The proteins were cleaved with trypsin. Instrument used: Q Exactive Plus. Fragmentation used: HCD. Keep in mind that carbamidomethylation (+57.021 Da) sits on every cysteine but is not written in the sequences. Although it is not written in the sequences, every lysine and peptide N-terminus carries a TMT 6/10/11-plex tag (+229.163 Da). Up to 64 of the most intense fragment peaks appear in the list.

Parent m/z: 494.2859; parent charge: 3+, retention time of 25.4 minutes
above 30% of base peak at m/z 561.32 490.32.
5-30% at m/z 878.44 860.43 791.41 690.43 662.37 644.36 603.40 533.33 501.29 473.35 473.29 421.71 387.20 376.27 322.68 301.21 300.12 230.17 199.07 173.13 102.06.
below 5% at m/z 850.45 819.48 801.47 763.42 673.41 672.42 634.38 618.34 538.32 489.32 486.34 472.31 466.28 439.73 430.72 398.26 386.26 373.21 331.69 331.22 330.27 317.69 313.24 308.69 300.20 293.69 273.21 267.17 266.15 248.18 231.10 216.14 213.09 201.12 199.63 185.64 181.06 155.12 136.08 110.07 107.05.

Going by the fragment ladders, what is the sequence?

Precursor: m/z 494.2859; charge: 3+; neutral mass: 1479.836 Da.

In the y series, reading runs from the C-terminus and begins at water plus a proton (19.018):
y1 376.27: +357.25 = K(+229.16)
y2 490.32: +114.05 = N
y3 603.40: +113.08 = L/I
y4 690.43: +87.03 = S
y5 819.48: +129.05 = E
Delta mass, final y ion to intact peptide (MH+): 661.36 = a gap of unknown composition

Beginning at a proton (1.007), read the b ions from the N-terminus:
b1 301.21: +300.20 = A with the terminal +229.16
b2 398.26: +97.05 = P
b3 561.32: +163.06 = Y
b4 662.37: +101.05 = T
b5 791.41: +129.04 = E
b6 878.44: +87.03 = S
The last b ion falls 584.39 short of MH+ minus water, which corresponds to a gap of unknown composition

The matched peptide reads APYTESINK and has a calculated mass of 1479.834 Da. The mass differences alone cannot distinguish L from I.

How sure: 99%
Peaks accounted for: [(376.27, "y1"), (490.32, "y2"), (603.40, "y3"), (690.43, "y4"), (819.48, "y5"), (301.21, "b1"), (398.26, "b2"), (561.32, "b3"), (662.37, "b4"), (791.41, "b5"), (878.44, "b6"), (472.31, "y2-H2O"), (473.29, "y2-NH3"), (293.69, "y3-NH3++"), (672.42, "y4-H2O"), (673.41, "y4-NH3"), (801.47, "y5-H2O"), (644.36, "b4-H2O"), (860.43, "b6-H2O"), (273.21, "a1"), (533.33, "a3"), (634.38, "a4"), (763.42, "a5"), (850.45, "a6"), (173.13, "internal-SI-CO"), (201.12, "internal-SI"), (213.09, "internal-TE-H2O"), (231.10, "internal-TE"), (102.06, "imm. E"), (136.08, "imm. Y"), (230.17, "intact tag")]